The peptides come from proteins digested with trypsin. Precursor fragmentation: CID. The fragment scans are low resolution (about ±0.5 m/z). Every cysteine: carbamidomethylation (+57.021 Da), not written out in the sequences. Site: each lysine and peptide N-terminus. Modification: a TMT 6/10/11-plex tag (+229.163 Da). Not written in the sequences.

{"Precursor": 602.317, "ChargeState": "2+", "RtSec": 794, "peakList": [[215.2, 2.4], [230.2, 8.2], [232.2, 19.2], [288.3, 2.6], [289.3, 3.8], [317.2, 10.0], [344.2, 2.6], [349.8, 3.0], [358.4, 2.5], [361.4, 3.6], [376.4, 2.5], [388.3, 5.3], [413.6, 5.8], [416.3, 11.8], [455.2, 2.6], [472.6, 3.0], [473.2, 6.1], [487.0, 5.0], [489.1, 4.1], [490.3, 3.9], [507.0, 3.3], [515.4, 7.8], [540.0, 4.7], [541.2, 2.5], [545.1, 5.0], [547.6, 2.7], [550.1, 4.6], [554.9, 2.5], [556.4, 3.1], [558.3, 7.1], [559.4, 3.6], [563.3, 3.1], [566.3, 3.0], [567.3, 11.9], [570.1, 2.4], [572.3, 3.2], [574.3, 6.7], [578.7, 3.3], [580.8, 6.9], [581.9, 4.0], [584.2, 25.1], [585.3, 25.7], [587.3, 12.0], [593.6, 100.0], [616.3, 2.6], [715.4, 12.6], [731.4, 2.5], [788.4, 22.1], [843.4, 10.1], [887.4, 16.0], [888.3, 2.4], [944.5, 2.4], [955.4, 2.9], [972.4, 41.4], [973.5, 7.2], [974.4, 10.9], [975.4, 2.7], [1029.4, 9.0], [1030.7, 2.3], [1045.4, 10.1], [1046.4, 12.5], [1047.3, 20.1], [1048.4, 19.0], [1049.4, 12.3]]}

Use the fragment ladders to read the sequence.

The 2+ precursor ion, m/z 602.317, has neutral mass 1202.619 Da.

From a start of water plus a proton (19.018), the y ions read from the C-terminal end:
y2 232.2: +213.2 = possibly G + R, or N + V (order not shown)
y3 361.4: +129.2 = E
y4 489.1: +127.7 = Q
y6 731.4: +242.3 = possibly E + L/I, or N + Q (order not shown)
y7 788.4: +57.0 = G
y8 887.4: +99.0 = V
From the last y ion up to MH+: 316.2 = S with the terminal +229.16

Series: b; read from: N-terminus; start: a proton (1.007):
b1 317.2: +316.2 = S with the terminal +229.16
b2 416.3: +99.1 = V
b3 473.2: +56.9 = G
b4 587.3: +114.1 = N
b5 715.4: +128.1 = Q
b6 843.4: +128.0 = Q
b7 972.4: +129.0 = E
b8 1029.4: +57.0 = G
The gap from the last b ion to the whole peptide (MH+, less water) is 156.2, which corresponds to R

The spectrum is assigned to SVGNQQEGR, calculated mass 1202.621 Da.

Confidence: 0.99
Peak labels:
232.2 y_2
361.4 y_3
489.1 y_4
731.4 y_6
788.4 y_7
887.4 y_8
317.2 b_1
416.3 b_2
473.2 b_3
587.3 b_4
715.4 b_5
843.4 b_6
972.4 b_7
1029.4 b_8
215.2 y_2-NH3
344.2 y_3-NH3
455.2 b_3-H2O
955.4 b_7-NH3
289.3 a_1
388.3 a_2
593.6 parent-H2O 2+
888.3 y_8 isotope
973.5 b_7 isotope